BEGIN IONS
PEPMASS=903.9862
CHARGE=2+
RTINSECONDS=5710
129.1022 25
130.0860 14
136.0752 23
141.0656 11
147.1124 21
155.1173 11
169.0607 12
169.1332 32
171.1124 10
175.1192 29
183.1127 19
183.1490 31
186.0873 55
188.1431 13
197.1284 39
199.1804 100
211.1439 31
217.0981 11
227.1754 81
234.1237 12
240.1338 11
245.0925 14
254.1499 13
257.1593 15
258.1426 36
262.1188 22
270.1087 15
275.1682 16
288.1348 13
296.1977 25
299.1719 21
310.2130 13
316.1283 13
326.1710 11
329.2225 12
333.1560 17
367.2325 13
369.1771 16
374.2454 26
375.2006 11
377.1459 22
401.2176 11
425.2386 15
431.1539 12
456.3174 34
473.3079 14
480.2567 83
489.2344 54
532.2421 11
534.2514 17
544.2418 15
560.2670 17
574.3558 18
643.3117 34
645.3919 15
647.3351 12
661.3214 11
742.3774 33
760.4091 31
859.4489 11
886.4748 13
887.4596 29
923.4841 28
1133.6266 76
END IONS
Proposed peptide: ILANFDPIYDATVVQK
Est. probability: 0.99
Alternative assignments: none
PTMs: none
Error: +0.8 ppm
Bonds covered: 8 of 15
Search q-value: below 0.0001
Source protein: Glutamyl-tRNA(Gln) amidotransferase subunit A (gatA, A0A0B6ATW1)
Protein positions: 95-110
What each peak is: y1-H2O at 129.1022 | y1-NH3 at 130.0860 | imm. Y at 136.0752 | y1 at 147.1124 | a2 at 199.1804 | b2 at 227.1754 | y2-H2O at 257.1593 | y2-NH3 at 258.1426 | y2 at 275.1682 | internal LAN at 299.1719 | internal DPI at 326.1710 | internal ANF at 333.1560 | internal NFD at 377.1459 | y4 at 473.3079 | internal DPIY at 489.2344 | internal PIYDA at 560.2670 | y5 at 574.3558 | y6 at 645.3919 | internal PIYDAT at 661.3214 | y8 at 923.4841 | y10 at 1133.6266

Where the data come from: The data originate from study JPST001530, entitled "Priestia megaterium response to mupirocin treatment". This sample is of Priestia megaterium NBRC 15308 = ATCC 14581 origin. Sample details: strain: NBRC 15308 (ATCC 14581). Digestion: trypsin. MS/MS acquired on Q Exactive.